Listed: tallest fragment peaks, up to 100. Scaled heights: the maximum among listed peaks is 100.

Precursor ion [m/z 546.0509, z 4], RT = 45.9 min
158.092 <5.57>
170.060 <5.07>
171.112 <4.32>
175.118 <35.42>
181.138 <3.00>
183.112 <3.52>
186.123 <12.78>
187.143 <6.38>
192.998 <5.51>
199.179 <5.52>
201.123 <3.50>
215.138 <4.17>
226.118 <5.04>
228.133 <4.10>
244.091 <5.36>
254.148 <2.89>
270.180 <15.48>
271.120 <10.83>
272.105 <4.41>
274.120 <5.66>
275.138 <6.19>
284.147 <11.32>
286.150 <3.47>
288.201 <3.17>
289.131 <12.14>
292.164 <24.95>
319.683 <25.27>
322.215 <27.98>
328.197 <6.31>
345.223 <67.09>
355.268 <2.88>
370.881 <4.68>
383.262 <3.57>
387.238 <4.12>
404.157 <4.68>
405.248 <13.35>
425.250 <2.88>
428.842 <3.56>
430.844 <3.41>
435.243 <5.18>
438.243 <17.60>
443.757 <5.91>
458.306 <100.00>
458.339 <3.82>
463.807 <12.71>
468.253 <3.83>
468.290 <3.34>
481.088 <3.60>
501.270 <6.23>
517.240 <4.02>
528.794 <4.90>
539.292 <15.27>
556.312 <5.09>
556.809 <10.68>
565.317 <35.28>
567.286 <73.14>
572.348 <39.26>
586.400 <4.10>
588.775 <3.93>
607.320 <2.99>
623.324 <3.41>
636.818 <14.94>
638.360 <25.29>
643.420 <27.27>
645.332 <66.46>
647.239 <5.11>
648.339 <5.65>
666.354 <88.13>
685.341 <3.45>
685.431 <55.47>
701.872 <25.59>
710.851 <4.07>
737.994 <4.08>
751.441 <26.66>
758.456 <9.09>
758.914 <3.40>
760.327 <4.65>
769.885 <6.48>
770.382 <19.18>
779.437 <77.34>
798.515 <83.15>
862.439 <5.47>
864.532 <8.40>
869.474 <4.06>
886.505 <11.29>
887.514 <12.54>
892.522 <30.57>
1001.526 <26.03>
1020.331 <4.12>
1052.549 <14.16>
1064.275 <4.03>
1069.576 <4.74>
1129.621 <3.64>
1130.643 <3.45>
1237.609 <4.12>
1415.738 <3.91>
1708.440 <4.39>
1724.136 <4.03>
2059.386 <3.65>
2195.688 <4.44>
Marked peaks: y1 (175.118) | y2 (288.201) | y3 (345.223) | y4 (458.306) | y5 (586.400) | y6 (643.420) | y6++ (322.215) | y8 (886.505) | y8++ (443.757) | y9 (1001.526) | y9++ (501.270) | y10 (1129.621) | y10++ (565.317) | y11++ (645.332) | y12++ (701.872) | y12+++ (468.253) | b4 (438.243) | b5 (567.286) | b5++ (284.147) | b6 (666.354) | b7 (779.437) | b8 (892.522) | b9 (1052.549) | b11++ (648.339) | b13++ (769.885) | b15++ (862.439) | y1-NH3 (158.092) | y3-NH3 (328.197) | y8-NH3 (869.474) | y8-NH3++ (435.243) | y10-H2O++ (556.312) | y10-NH3++ (556.809) | y11-NH3++ (636.818) | b5-H2O++ (275.138) | a3 (254.148) | a5 (539.292) | a6 (638.360) | a7 (751.441) | GI internal (171.112) | GK internal (186.123) | DQ internal (244.091) | LC(cam) internal (274.120) | RE internal (286.150) | C(cam)K internal (289.131) | C(cam)KD internal (404.157) | LC(cam)KD internal (517.240) | y8 M+1 (887.514)
Proposed sequence: (pyro)-QGIREVILC(cam)KDQDGKIGLR - 0.99
Calculated monoisotopic mass: 2180.1736 Da | Error: +0.4 ppm | Matched intensity: 67% | Protein: Syntenin-1 (SDCBP, O00560) | Position in protein: 110-128 | Precursor neutral mass: 2180.174 Da | Order not shown by the fragments: Q1-R4, Q12-D13

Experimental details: Species sampled: Homo sapiens. Sample conditions: strain: MDA-MB-231; material: conditioned medium (secretome); method: SILAC, Q Exactive. Digestion of the proteins employed trypsin. Ion dissociation was performed by HCD.